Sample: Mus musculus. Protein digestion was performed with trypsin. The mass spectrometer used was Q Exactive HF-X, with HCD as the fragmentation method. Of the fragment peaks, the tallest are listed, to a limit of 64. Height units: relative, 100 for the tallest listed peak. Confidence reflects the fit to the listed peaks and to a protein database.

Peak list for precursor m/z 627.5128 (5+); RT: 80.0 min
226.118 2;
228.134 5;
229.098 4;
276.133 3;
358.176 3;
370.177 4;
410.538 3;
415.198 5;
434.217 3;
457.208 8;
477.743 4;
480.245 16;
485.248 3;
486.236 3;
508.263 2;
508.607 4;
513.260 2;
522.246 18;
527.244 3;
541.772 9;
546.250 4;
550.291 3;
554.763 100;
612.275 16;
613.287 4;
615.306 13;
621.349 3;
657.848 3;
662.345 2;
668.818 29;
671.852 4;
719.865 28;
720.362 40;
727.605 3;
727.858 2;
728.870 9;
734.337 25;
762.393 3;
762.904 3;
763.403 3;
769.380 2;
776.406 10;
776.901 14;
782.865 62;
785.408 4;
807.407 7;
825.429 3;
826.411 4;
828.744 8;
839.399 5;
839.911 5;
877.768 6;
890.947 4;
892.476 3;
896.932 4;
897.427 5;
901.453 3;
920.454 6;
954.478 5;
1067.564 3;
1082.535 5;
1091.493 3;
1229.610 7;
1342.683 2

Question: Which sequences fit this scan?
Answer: QVFGAFGEIRHVDIPMLDPYREEMAGR [near certain]

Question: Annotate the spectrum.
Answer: b2 (228.134), PM internal (229.098), FGA internal (276.133), b3-NH3 (358.176), y9(3+) (370.177), b4-NH3 (415.198), y4 (434.217), DIPM internal (457.208), b5-H2O (485.248), b5-NH3 (486.236), RHVD internal (508.263), y13(3+) (522.246), y9-NH3(2+) (546.250), y9(2+) (554.763), y10(2+) (612.275), b12-H2O(2+) (662.345), y11(2+) (668.818), b13-H2O(2+) (719.865), b13-NH3(2+) (720.362), b13(2+) (728.870), y12(2+) (734.337), b14-H2O(2+) (776.406), b14-NH3(2+) (776.901), y13(2+) (782.865), b14(2+) (785.408), b15-NH3(2+) (825.429), y21(3+) (828.744), y14(2+) (839.399), y22(3+) (877.768), b16-NH3(2+) (890.947), y15(2+) (896.932), y15(2+)+i (897.427), y23(3+) (901.453), y24(3+) (920.454), y9-NH3 (1091.493)

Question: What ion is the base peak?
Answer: The peak at m/z 554.763 is y9(2+): the last 9 residues (PYREEMAGR), charge 2+.

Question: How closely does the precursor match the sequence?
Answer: The error is +0.1 ppm relative to the theoretical m/z of 627.5127.